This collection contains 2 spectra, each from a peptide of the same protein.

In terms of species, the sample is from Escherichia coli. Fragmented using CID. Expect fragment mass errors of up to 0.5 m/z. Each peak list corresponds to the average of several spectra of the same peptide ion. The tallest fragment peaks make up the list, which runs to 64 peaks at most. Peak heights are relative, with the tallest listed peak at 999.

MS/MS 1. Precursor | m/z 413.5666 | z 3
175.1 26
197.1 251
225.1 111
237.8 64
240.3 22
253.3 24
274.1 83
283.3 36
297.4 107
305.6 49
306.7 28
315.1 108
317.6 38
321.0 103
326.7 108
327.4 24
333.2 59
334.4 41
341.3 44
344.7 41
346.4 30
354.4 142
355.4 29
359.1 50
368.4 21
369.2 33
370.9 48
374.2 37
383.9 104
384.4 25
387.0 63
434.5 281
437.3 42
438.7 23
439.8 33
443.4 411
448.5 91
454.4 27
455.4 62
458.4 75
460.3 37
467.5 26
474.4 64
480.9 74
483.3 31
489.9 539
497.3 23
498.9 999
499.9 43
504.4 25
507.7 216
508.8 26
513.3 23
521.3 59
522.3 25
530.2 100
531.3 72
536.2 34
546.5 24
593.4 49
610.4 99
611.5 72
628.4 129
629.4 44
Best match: E[-18.0106]IETRPGSIVR
How sure: confident
Assigned peaks: y9-18^2 498.9 | y8^2 443.4 | y8-18^2 434.5 | a2 197.1 | y9^2 507.7 | b3 or b6^2 354.4 | y6 628.4 | b2 225.1 | y6^2 315.1 | b5-18^2 297.4 | y6-18 610.4 | y2 274.1 | y6 13C 629.4 | y1 175.1

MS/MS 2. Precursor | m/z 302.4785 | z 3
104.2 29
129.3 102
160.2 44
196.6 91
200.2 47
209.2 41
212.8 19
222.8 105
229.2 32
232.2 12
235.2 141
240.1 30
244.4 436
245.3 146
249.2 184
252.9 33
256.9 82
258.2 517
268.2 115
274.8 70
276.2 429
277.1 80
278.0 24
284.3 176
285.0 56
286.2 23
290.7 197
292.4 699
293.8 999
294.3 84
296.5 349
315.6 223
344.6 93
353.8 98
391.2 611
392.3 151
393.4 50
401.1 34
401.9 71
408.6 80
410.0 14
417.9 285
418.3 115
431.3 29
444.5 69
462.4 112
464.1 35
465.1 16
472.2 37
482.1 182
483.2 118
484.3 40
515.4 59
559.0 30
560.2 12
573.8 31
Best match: AKDEADEK
How sure: confident
Assigned peaks: y3 391.2 | b5^2 258.2 | y2 276.2 | y5^2 296.5 | y7^2 417.9 | b5-18^2 249.2 | y3 13C 392.3 | y4 462.4 | b4^2 or y4-18^2 222.8 | y6^2 353.8 | b5 515.4 | b2 200.2

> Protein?
Small ribosomal subunit protein bS1 (rpsA, P0AG67).

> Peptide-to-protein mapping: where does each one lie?
EIETRPGSIVR (15-25), AKDEADEK (521-528).

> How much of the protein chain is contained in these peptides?
The sequence coverage is 19 of 557 residues, equal to 3%.